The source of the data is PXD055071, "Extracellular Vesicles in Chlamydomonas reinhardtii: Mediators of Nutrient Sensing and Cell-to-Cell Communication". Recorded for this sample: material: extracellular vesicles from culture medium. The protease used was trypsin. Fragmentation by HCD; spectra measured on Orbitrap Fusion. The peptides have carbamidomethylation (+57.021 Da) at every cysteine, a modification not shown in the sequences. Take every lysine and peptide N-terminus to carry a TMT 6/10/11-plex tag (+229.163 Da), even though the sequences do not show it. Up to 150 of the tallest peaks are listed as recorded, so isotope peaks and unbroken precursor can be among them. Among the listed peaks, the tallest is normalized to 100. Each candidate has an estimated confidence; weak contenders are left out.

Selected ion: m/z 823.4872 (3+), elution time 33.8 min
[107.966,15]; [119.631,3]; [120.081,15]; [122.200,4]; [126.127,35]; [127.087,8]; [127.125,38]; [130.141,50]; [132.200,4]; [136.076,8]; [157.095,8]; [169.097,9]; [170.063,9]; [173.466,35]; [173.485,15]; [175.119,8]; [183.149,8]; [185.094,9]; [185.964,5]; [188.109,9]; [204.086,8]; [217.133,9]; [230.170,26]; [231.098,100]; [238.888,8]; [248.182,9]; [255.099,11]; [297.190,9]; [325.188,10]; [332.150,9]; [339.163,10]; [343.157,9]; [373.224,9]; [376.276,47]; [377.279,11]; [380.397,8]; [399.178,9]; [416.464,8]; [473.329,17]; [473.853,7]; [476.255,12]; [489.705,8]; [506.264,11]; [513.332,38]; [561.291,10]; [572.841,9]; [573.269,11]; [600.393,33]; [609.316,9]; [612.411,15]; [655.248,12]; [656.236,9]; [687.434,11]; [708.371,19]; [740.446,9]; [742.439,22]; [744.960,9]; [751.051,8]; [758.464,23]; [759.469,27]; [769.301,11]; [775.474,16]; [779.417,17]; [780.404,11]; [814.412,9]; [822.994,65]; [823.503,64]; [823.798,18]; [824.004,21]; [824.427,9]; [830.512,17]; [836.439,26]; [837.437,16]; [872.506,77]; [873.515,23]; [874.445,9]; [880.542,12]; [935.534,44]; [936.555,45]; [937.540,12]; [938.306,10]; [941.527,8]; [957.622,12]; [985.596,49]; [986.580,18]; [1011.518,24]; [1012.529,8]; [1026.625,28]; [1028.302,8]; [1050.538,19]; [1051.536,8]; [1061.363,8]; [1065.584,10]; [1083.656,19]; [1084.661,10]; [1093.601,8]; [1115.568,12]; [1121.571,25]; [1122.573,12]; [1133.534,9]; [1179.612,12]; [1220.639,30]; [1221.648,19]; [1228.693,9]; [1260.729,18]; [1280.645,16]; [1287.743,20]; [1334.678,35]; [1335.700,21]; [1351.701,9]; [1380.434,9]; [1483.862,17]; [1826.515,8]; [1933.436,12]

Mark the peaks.
120.08  immonium F
126.13  reporter
127.13  reporter
130.14  reporter
230.17  cleaved tag
325.19  internal-NIP
376.28  y1
377.28  y1 13C
473.33  a3
513.33  y2
600.39  b4
612.41  y3
687.43  b5
740.45  b6-H2O
742.44  y12(2+)
758.46  b6
759.47  y4
830.51  y5
872.51  b7
873.52  b7 13C
985.60  b8
1026.63  y7
1083.66  y8
1084.66  y8 13C
1287.74  y10
1483.86  y12

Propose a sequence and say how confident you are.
{"ATVVSANIPVGFGPVAFVHK": 0.99}

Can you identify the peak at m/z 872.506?
m/z 872.506: b7, the first 7 residues (ATVVSAN), charge 1+.

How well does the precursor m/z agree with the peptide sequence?
Calculated m/z 823.4858 implies an error of +1.6 ppm.

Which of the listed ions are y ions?
y1, y2, y3, y4, y5, y7, y8, y10 and y12.

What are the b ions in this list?
b4, b5, b6, b7 and b8.